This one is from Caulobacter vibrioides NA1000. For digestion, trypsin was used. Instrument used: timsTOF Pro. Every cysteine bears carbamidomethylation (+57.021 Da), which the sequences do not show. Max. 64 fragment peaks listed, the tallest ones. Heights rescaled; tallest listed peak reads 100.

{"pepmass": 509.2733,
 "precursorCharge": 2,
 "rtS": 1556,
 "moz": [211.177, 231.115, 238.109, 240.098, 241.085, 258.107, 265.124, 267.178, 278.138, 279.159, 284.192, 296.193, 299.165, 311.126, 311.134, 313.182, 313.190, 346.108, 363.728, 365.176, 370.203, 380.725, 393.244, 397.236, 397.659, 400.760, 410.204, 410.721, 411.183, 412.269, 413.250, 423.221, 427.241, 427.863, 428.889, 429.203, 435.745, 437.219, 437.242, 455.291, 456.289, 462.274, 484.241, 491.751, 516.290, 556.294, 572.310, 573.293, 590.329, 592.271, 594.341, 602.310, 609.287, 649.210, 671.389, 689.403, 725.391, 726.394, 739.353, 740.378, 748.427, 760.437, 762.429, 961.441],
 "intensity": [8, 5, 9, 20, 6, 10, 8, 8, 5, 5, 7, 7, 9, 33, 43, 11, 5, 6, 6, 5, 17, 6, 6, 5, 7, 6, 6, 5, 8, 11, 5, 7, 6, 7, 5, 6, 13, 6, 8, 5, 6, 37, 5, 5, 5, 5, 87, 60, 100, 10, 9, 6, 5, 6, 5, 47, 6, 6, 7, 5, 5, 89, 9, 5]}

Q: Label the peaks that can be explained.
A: 462.274 [y4+]; 590.329 [y5+]; 689.403 [y6+]; 760.437 [y7+]; 380.725 [y7++]; 258.107 [b2+]; 240.098 [b2-H2O+]; 241.085 [b2-NH3+]; 311.134 [b3-H2O+]; 410.204 [b4-H2O+]; 411.183 [b4-NH3+]

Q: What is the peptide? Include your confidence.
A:
1) EQAVQALMK (99%)

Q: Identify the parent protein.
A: DUF885 domain-containing protein (CCNA_03382, A0A0H3CCY9), residues 359 to 367.